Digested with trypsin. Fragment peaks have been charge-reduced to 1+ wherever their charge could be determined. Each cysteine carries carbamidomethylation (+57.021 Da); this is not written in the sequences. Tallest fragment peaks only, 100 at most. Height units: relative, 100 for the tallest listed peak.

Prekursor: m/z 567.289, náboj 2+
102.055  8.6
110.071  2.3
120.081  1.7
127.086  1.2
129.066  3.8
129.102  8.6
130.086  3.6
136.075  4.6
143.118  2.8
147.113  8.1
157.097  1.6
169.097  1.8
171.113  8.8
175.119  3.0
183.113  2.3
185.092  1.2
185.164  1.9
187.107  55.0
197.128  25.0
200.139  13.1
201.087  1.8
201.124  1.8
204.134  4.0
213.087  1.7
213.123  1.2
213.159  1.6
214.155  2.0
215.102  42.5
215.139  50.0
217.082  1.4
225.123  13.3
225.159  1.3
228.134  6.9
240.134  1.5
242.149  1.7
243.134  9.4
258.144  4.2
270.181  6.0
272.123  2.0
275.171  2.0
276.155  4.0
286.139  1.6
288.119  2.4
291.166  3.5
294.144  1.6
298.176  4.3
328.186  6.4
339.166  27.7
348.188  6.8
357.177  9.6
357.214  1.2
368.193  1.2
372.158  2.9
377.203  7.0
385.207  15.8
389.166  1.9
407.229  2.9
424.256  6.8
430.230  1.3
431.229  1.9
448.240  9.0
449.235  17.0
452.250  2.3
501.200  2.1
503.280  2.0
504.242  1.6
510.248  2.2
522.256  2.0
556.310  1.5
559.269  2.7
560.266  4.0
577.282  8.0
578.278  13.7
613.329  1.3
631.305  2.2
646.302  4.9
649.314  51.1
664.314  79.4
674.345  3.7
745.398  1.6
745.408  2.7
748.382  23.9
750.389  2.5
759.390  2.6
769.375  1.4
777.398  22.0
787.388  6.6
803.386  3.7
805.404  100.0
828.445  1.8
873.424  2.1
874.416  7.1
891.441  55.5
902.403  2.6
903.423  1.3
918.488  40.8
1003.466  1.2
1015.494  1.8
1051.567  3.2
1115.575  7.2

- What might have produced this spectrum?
  1. EINISEATEK, probability 99%

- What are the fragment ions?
  664.314 is y6; 891.441 is y8; 215.139 is a2; 339.166 is b3-H2O; 777.398 is y7; 225.123 is b2-H2O; 357.177 is b3; 243.134 is b2; 448.240 is y4; 129.102 is y1-H2O; 102.055 is a1; 147.113 is y1; 577.282 is y5; 874.416 is y8-NH3; 377.203 is y3; 646.302 is y6-H2O; 258.144 is y2-H2O; 276.155 is y2; 130.086 is y1-NH3; 559.269 is y5-H2O; 759.390 is y7-H2O; 288.119 is internal SEA; 452.250 is b4-H2O; 873.424 is y8-H2O; 389.166 is internal SEAT; 430.230 is y4-H2O